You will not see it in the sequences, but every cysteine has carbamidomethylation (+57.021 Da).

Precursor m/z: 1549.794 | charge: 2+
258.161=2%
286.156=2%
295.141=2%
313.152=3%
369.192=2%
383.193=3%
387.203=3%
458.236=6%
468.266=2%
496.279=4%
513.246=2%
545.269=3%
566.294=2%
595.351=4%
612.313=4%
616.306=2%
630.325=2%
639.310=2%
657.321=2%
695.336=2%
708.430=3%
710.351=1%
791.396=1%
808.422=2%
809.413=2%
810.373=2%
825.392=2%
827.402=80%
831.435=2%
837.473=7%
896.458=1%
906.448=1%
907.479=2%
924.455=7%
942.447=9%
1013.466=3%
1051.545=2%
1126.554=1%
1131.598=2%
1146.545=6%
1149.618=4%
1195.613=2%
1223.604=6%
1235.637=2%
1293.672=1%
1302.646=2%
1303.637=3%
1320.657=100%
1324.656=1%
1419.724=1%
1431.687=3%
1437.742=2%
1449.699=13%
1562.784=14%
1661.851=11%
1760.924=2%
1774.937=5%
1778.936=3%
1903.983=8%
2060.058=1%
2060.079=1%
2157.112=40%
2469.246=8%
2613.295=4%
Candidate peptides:
1. WVTVGSPSQPGVEIVLEPPLADPNASPADR (prob. 0.99)
Matched intensity: 84%
Backbone bonds with an ion: 18 of 29
Organism: Streptomyces rimosus
Neutral mass: 3097.573 Da
Residues whose order the peaks leave open: W1-V2, V4-S6, P7-Q9, G11-V12, A21-D22, P23-N24, P27-R30
Assigned peaks: 258.161 a2; 286.156 b2; 295.141 int PSQ-H2O; 313.152 int PSQ; 369.192 b3-H2O; 383.193 int PGVE; 387.203 b3; 458.236 y4; 468.266 b4-H2O; 496.279 int PGVEI; 545.269 y5; 566.294 int PSQPGV; 612.313 b6-H2O; 616.306 y6; 630.325 b6; 810.373 y8-NH3; 827.402 y8; 831.435 y16++; 924.455 b9-H2O; 1013.466 y10; 1126.554 y11; 1195.613 b12; 1223.604 y12; 1302.646 y13-H2O; 1303.637 y13-NH3; 1320.657 y13; 1324.656 b13; 1419.724 b14-H2O; 1431.687 y14-H2O; 1437.742 b14; 1449.699 y14; 1562.784 y15; 1661.851 y16; 1760.924 b17-H2O; 1774.937 y17; 1778.936 b17; 1903.983 y18; 2060.058 y20; 2157.112 y21; 2469.246 y24

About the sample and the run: The material is from Streptomyces rimosus subsp. rimosus. Recorded for this sample: material: cells. Peptides were generated by digestion with trypsin. Instrument | Q Exactive HF. Multiply charged fragments may be listed at their singly charged m/z, since the data were charge-deconvoluted.